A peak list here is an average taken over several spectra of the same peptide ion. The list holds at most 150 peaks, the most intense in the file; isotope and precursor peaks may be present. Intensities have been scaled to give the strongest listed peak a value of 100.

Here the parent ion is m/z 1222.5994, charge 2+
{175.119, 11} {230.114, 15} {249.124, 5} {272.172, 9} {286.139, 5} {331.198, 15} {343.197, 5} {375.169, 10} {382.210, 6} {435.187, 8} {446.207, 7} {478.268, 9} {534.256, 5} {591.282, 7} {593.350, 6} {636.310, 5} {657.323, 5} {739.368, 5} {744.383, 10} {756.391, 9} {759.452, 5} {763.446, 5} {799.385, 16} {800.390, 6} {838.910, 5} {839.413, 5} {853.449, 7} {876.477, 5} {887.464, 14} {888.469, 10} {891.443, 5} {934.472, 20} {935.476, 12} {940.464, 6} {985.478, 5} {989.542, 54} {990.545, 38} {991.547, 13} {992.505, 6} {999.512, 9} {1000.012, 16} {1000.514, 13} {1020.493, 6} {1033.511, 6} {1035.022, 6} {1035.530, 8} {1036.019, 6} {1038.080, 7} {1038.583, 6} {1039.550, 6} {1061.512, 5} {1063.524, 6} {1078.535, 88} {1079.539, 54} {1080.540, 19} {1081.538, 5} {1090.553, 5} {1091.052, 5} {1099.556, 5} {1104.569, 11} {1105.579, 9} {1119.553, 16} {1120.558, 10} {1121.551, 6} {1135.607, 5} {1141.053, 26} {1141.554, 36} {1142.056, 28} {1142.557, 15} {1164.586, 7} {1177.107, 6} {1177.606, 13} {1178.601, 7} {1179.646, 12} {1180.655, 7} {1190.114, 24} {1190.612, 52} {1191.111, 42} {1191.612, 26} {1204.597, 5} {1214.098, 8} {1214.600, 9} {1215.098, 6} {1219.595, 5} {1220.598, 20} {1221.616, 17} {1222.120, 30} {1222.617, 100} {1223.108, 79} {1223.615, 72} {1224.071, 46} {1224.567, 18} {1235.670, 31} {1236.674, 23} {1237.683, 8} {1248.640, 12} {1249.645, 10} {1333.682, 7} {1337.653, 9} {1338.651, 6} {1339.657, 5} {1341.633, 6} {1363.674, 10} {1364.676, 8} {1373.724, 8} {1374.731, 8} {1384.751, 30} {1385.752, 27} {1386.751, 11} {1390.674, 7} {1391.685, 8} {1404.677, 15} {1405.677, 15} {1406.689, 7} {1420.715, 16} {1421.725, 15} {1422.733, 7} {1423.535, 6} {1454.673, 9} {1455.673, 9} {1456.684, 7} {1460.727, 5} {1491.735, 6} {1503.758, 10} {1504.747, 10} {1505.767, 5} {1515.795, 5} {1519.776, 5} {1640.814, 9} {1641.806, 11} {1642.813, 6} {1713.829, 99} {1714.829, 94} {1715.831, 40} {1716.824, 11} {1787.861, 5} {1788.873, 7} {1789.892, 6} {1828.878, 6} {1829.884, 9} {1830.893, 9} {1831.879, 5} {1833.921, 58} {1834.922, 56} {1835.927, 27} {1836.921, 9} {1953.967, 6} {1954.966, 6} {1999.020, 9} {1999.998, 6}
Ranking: {"M[+15.9949]VQAPIFHVN[+0.9840]ADDPEAVAFVTR": "99%"}
Calculated monoisotopic mass: 2443.1842 Da
Intensity explained: 38%
Backbone bonds with an ion: 13 of 21
Organism: Escherichia coli
Stretches of unproven order: M1-V2, P5-I6, N10-A11, P14-E15, A16-V17, A18-T21
Annotated peaks:
* 175.119 = y1
* 286.139 = int. VN[+0.9840]A
* 375.169 = b3
* 382.210 = b4-CH4SO
* 446.207 = b4
* 593.350 = y5
* 744.383 = y14-NH3^2+
* 763.446 = y7
* 876.477 = b8-CH4SO
* 940.464 = b8
* 989.542 = y9
* 990.545 = y9 isotope
* 991.547 = y9 2nd isotope
* 1000.012 = y18^2+
* 1000.514 = y18^2+ isotope
* 1039.550 = b9
* 1090.553 = y20-H2O^2+
* 1091.052 = y20-H2O^2+ isotope
* 1099.556 = y20^2+
* 1104.569 = y10
* 1105.579 = y10 isotope
* 1190.612 = prec-CH4SO^2+
* 1191.111 = prec-CH4SO^2+ isotope
* 1191.612 = prec-CH4SO^2+ 2nd isotope
* 1214.098 = prec-NH3^2+
* 1214.600 = prec-NH3^2+ isotope
* 1215.098 = prec-NH3^2+ 2nd isotope
* 1219.595 = y11
* 1222.617 = prec^2+
* 1223.108 = prec^2+ isotope
* 1223.615 = prec^2+ 2nd isotope
* 1391.685 = b13-CH4SO
* 1455.673 = b13
* 1456.684 = b13 isotope
* 1504.747 = y14
* 1505.767 = y14 isotope
* 1641.806 = y15
* 1642.813 = y15 isotope
* 1787.861 = b17-CH4SO
* 1788.873 = y16
* 1789.892 = y16 isotope
* 1833.921 = b17-H2O
* 1834.922 = b17-H2O isotope
* 1835.927 = b17-H2O 2nd isotope
* 1836.921 = b17-H2O 3rd isotope
* 1999.020 = y18
* 1999.998 = y18 isotope

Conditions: Sample source (organism): Escherichia coli. Which fragmentation method? HCD.